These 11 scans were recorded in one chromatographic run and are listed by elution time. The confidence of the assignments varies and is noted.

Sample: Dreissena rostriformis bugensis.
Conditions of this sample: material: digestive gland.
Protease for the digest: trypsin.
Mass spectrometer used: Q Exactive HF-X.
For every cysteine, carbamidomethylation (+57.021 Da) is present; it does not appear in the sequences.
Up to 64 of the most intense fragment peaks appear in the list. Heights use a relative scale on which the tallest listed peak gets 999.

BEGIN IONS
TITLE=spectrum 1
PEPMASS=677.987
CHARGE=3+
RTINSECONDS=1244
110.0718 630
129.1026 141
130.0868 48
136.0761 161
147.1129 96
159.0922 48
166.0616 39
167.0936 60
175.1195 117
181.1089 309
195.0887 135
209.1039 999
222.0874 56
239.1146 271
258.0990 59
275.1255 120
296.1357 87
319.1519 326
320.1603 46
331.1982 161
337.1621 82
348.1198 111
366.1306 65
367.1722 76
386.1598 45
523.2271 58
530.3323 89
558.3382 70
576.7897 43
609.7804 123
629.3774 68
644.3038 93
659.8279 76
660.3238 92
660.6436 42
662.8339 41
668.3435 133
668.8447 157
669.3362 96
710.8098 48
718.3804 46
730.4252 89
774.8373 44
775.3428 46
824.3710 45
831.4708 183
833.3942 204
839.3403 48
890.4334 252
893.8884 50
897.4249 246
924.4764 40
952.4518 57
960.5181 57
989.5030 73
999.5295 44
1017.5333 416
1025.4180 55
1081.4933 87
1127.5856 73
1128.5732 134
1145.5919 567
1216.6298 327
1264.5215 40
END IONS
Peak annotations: none
Proposed sequence: no reliable match
Neutral mass: 2030.939 Da
Seems to contain ions of: HAQGETTAGINVR (2+), giving y1 175.1195, b2 209.1039, b3 337.1621, b5 523.2271, y5 558.3382, y6 629.3774, y7 730.4252, y8 831.4708, y10 1017.5333, y11 1145.5919, y12 1216.6298

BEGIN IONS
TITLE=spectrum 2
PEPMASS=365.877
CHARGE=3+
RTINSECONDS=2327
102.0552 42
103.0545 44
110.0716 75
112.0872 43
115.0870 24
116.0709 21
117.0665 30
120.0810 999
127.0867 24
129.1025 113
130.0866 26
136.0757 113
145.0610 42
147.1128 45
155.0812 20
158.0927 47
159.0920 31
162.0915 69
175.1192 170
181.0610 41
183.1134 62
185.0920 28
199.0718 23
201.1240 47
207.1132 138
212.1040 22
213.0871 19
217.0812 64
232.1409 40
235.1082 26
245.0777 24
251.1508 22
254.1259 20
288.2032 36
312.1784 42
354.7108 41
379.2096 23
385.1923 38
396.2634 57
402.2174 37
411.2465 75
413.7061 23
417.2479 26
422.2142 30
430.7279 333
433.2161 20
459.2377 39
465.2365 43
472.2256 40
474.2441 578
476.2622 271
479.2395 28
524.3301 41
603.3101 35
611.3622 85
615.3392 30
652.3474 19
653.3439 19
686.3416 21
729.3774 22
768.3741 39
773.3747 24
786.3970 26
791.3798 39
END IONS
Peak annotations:
- y1 +R, 175.1192
- y2 +L, 288.2032
- y3 +E, 417.2479
- y5 +GE, 603.3101
- b4, 396.2634
- y1-NH3, 158.0927
- immonium E, 102.0552
- immonium R-NH3, 112.0872
Proposed sequence: KPIGPGEELR
Confidence: 0.75
Alternatives: other 0.25
Neutral mass: 1094.609 Da

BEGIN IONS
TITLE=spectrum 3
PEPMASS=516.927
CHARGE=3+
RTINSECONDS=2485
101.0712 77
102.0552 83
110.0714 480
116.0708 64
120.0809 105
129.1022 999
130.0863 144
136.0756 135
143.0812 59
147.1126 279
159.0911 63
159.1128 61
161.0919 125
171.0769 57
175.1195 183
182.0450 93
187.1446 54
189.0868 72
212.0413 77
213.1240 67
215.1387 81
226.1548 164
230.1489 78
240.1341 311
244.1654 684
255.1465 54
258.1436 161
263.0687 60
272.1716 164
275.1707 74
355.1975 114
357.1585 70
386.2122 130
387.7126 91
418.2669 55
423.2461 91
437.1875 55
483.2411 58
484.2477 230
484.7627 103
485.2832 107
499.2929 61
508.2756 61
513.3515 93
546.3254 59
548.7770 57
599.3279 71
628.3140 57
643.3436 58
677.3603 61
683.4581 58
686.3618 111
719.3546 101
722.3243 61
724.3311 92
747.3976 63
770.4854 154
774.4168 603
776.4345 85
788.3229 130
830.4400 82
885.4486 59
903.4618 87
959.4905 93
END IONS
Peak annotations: none
Proposed sequence: unidentified
Neutral mass: 1547.759 Da

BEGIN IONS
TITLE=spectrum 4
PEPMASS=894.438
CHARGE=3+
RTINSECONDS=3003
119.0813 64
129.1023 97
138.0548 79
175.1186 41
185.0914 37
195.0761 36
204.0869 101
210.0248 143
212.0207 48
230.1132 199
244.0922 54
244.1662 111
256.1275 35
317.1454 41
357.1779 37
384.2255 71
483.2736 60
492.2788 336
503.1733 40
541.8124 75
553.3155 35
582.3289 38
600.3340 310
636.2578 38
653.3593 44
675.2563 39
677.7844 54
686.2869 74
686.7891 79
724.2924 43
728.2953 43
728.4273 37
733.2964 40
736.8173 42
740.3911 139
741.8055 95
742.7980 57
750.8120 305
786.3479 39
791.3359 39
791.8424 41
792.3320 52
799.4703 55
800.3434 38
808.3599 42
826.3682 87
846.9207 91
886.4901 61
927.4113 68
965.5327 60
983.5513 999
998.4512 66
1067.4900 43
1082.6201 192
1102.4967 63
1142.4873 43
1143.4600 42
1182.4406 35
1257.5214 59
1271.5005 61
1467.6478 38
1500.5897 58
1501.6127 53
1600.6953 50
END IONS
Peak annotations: none
Proposed sequence: none found
Neutral mass: 2680.292 Da

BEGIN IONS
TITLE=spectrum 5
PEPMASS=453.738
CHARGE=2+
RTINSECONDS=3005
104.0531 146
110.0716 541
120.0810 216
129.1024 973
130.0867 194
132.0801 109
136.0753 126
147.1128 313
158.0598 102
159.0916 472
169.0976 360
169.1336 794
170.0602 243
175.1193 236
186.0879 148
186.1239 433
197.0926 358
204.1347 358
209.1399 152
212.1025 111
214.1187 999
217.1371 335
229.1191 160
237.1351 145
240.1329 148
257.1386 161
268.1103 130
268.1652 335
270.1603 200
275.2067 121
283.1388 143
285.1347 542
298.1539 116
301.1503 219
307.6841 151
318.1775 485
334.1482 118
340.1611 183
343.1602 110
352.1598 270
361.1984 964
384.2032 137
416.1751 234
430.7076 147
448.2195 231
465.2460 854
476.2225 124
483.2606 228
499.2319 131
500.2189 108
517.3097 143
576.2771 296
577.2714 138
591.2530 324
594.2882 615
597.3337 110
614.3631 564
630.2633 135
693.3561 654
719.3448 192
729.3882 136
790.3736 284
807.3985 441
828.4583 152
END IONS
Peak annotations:
- y1 +K, 147.1128
- y6, 693.3561
- y7 +N, 807.3985
- b2 +VN, 214.1187
- b3 +S, 301.1503
- y1-H2O, 129.1024
- y1-NH3, 130.0867
- y7-NH3, 790.3736
- b2-NH3, 197.0926
- b3-H2O, 283.1388
- a2, 186.1239
- immonium M, 104.0531
Proposed sequence: VNSMKEAK
Confidence: 0.40
Alternatives: VNPGSYAAK 0.25; other 0.35
Another sequence also explains some of the peaks.
Neutral mass: 905.461 Da

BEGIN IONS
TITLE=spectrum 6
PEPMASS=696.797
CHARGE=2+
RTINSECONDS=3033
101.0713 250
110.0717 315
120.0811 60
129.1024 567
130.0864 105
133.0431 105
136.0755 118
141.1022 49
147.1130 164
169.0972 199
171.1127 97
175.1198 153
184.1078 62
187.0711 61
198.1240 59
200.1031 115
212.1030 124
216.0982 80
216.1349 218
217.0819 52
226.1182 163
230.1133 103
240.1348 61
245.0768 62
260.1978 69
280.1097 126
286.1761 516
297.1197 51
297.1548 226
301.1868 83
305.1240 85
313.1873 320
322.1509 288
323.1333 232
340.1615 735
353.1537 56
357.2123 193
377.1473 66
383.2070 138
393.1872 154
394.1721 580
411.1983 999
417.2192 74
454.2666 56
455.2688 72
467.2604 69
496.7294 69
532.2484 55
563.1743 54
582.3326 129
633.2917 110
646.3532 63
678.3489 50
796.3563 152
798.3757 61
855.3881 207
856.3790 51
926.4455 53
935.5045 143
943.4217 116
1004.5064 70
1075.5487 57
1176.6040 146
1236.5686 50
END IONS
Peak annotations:
- y1 +R, 175.1198
- y4 +ANG, 417.2192
- y5 +D, 532.2484
- y6 +T, 633.2917
- y7 +Y, 796.3563
- y8 +F, 943.4217
- b2 +TN, 216.0982
- immonium F, 120.0811
- immonium Y, 136.0755
Proposed sequence: TNSM(ox)FYTDANGR
Confidence: 0.90
Calculated mass: 1391.5776 Da
Explained intensity: 9%
Neutral mass: 1391.579 Da
Order not fixed by the main ion series: T1-N2, S3-M4, A9-G11

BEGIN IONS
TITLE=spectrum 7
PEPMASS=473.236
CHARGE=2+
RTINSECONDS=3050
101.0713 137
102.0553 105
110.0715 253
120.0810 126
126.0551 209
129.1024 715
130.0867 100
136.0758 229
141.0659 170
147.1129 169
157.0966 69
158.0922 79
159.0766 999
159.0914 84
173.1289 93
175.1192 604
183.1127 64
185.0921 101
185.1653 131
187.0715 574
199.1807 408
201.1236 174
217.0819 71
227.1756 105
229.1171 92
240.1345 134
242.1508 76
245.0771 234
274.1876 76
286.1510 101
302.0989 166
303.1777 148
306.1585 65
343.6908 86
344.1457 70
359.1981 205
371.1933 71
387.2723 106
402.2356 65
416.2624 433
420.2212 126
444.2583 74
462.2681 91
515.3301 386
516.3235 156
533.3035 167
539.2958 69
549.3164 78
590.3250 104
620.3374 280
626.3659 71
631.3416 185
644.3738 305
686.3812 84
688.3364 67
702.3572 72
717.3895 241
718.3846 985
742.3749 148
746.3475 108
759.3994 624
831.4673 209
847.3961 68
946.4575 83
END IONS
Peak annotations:
- y1 +R, 175.1192
- y2 +Q, 303.1777
- y3 +L, 416.2624
- y4 +V, 515.3301
- y5 +E, 644.3738
- y6 +D, 759.3994
- b2 +DA, 187.0715
- b3 +D, 302.0989
- y1-NH3, 158.0922
- y2-NH3, 286.1510
- y5-H2O, 626.3659
- y6-NH3, 742.3749
- a2, 159.0766
- int(DEV), 344.1457
- immonium Q, 101.0713
- immonium E, 102.0553
Proposed sequence: DADEVLQR
Confidence: 0.95
Calculated mass: 944.4563 Da
Explained intensity: 39%
Neutral mass: 944.457 Da
Order not fixed by the main ion series: D1-A2

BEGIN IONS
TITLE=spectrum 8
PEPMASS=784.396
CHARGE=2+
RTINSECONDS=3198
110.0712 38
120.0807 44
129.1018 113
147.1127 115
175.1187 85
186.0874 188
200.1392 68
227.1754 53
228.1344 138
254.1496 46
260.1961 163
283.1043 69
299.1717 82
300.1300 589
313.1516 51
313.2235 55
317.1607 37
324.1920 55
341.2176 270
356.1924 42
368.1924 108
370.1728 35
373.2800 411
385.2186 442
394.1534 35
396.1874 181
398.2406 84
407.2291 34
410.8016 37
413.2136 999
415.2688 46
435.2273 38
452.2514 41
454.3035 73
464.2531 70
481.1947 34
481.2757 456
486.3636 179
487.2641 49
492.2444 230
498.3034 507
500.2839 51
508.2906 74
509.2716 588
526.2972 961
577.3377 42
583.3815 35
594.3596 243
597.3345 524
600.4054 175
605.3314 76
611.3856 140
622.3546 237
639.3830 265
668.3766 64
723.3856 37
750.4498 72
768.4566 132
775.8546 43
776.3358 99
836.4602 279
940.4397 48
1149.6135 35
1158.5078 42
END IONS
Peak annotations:
- y1 +K, 147.1127
- y4 +PQQ, 500.2839
- y5 +P, 597.3345
- y6 +A, 668.3766
- y8 +PA, 836.4602
- y1-H2O, 129.1018
- y3-H2O, 385.2186
- immonium F, 120.0807
Proposed sequence: AGSFGPSQPAAPPQQK
Confidence: 0.60
Alternatives: other 0.40
Neutral mass: 1566.777 Da

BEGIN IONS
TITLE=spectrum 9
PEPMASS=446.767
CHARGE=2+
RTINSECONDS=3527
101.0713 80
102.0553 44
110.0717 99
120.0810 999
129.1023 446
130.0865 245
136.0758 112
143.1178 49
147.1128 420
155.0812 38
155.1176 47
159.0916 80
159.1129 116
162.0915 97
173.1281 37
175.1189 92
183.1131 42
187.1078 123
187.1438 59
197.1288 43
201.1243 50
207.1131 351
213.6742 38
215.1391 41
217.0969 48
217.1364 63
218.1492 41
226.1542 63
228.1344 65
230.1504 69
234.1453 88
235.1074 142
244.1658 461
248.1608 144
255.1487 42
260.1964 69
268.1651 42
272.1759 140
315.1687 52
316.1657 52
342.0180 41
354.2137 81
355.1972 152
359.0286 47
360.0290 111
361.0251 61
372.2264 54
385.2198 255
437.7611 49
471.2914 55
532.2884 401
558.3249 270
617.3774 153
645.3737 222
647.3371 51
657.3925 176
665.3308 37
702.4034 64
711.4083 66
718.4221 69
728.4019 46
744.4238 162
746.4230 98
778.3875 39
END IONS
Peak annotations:
- y1 +K, 147.1128
- y2 +T, 248.1608
- b3 +RID, 385.2198
- b4 +F, 532.2884
- b5 +L, 645.3737
- b6 +T, 746.4230
- y1-H2O, 129.1023
- y1-NH3, 130.0865
- y2-H2O, 230.1504
- a5, 617.3774
- a6, 718.4221
- precursor-H2O++, 437.7611
- immonium F, 120.0810
Proposed sequence: RIDFLTK
Confidence: 0.50
Alternatives: other 0.50
Neutral mass: 891.519 Da

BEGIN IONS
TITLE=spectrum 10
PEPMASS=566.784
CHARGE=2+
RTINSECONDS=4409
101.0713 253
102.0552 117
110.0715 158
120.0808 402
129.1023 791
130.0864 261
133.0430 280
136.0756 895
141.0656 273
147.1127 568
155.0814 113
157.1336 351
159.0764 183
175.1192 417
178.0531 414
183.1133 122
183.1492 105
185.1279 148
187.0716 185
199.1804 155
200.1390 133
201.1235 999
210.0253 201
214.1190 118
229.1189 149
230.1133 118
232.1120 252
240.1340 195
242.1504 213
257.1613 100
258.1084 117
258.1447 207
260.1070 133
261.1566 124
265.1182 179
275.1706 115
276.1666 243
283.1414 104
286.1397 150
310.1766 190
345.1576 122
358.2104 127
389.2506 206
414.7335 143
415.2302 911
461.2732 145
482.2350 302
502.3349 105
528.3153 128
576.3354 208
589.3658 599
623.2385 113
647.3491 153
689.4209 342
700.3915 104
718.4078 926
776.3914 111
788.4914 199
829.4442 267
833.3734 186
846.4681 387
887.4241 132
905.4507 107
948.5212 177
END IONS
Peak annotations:
- y1 +K, 147.1127
- y2 +Q, 275.1706
- y4 +SV, 461.2732
- y5 +W, 647.3491
- y6 +E, 776.3914
- b2 +DI, 229.1189
- y1-H2O, 129.1023
- y1-NH3, 130.0864
- y2-H2O, 257.1613
- y2-NH3, 258.1447
- y7-NH3, 887.4241
- a2, 201.1235
- immonium Q, 101.0713
- immonium E, 102.0552
Proposed sequence: DIQEWSVQK
Confidence: 0.95
Calculated mass: 1131.5560 Da
Explained intensity: 25%
Neutral mass: 1131.553 Da
Order not fixed by the main ion series: D1-I2, S6-V7

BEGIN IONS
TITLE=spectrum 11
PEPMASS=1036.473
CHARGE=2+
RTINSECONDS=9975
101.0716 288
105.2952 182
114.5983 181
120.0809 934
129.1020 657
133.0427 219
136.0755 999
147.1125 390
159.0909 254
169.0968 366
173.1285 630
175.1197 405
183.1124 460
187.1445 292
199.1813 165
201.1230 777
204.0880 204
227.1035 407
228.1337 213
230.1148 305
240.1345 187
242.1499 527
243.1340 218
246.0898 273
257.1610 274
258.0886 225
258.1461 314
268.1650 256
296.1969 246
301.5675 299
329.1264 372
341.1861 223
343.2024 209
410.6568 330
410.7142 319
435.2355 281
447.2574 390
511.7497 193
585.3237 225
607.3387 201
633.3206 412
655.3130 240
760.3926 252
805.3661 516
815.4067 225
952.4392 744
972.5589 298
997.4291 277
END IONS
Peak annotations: none
Proposed sequence: no peptide assigned
Neutral mass: 2070.931 Da